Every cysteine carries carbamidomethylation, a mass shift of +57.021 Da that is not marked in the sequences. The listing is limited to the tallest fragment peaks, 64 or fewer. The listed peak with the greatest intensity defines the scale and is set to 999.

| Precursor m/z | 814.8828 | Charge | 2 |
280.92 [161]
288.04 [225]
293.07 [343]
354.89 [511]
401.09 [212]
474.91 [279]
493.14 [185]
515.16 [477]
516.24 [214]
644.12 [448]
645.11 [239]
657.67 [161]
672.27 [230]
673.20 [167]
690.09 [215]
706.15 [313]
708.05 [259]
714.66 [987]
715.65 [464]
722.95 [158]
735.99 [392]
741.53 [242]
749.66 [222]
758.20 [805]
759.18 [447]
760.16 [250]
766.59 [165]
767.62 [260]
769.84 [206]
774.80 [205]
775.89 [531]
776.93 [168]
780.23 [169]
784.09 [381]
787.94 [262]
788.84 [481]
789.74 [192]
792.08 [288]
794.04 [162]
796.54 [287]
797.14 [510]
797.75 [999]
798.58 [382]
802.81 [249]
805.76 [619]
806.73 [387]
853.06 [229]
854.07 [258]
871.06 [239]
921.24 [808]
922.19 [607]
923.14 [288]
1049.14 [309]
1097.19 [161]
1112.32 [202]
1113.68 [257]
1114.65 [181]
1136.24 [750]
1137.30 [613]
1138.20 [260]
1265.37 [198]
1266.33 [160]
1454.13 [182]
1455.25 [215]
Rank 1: EAYESQYNENLIR
Estimated confidence: high, 99%
Formula: C70H105N19O26; Calculated mass: 1627.7478 Da; Share of listed intensity explained: 46%; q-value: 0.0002; Order not fixed by the main ion series: E1-A2, I12-R13
Identified fragments: y(2) 288.04, y(3) 401.09, b(4)-H2O 474.91, y(4) 515.16, y(4) iso1 516.24, y(5) 644.12, y(5) iso1 645.11, b(6)-H2O 690.09, b(6) 708.05, y(11)^2 714.66, y(6) 758.20, y(6) iso1 759.18, precursor-H2O^2 805.76, b(7)-H2O 853.06, b(7)-NH3 854.07, b(7) 871.06, y(7) 921.24, y(7) iso1 922.19, y(8) 1049.14, b(9)-NH3 1097.19, y(9) 1136.24, y(9) iso1 1137.30, y(10) 1265.37, y(10) iso1 1266.33

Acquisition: Cleaved with trypsin. The data were collected using CID fragmentation. Expect fragment mass errors of up to 0.5 m/z.